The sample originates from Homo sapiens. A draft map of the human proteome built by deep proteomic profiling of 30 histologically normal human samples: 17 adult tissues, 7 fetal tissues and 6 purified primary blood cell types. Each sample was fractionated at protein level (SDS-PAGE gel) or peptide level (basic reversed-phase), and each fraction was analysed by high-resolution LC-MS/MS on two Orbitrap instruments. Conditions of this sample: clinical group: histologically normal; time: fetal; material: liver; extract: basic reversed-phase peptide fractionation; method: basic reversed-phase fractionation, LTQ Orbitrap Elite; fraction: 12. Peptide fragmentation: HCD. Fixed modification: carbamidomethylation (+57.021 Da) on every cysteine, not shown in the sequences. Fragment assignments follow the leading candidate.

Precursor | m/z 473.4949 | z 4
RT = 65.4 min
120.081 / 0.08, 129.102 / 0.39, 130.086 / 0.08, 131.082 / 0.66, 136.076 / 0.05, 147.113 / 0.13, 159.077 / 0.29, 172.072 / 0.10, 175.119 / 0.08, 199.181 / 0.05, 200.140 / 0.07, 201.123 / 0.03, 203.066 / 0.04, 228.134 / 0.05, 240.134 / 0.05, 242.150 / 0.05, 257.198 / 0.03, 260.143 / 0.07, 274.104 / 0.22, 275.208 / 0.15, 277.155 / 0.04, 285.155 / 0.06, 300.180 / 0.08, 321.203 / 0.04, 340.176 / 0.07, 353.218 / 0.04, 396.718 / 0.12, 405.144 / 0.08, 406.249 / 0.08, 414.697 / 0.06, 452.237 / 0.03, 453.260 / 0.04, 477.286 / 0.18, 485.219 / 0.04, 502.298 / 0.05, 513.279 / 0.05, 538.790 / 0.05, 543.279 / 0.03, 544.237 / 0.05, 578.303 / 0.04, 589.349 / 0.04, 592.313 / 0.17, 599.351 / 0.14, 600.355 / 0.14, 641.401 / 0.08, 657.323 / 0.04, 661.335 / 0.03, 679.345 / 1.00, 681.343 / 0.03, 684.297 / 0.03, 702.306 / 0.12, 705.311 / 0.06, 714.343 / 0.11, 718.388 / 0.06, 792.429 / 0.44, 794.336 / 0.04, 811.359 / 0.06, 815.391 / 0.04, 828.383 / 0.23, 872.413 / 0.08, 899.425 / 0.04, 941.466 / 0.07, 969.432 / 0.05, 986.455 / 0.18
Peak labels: 147.11 = y1 +K, 275.21 = y2 +K, 406.25 = y3 +M, 477.29 = y4 +A, 592.31 = y5 +D, 679.35 = y6 +S, 340.18 = y6++, 792.43 = y7 +I, 396.72 = y7++, 453.26 = y8++ +I, 538.79 = y10++ +GN, 578.30 = y16+++, 159.08 = b2 +SA, 702.31 = b7, 815.39 = b8 +I, 872.41 = b9 +G, 986.46 = b10 +N, 129.10 = y1-H2O, 130.09 = y1-NH3, 257.20 = y2-H2O, 661.34 = y6-H2O, 684.30 = b7-H2O, 969.43 = b10-NH3, 485.22 = b10-NH3++, 131.08 = a2, 172.07 = int. NG, 200.14 = int. NI-CO, 201.12 = int. IS, 203.07 = int. SD, 228.13 = int. NI, 260.14 = int. MK, 274.10 = int. SDA, 285.16 = int. IGN, 405.14 = int. SDAM
Best candidate: SANGDKEIGNIISDAMKK (confident)
Mods: none
Elemental formula: C78H135N23O29S
Monoisotopic mass: 1889.9517 Da
Precursor error: -0.6 ppm
Matched intensity: 72%
Source protein: 60 kDa heat shock protein, mitochondrial (HSPD1, P10809)
Measured neutral mass: 1889.950 Da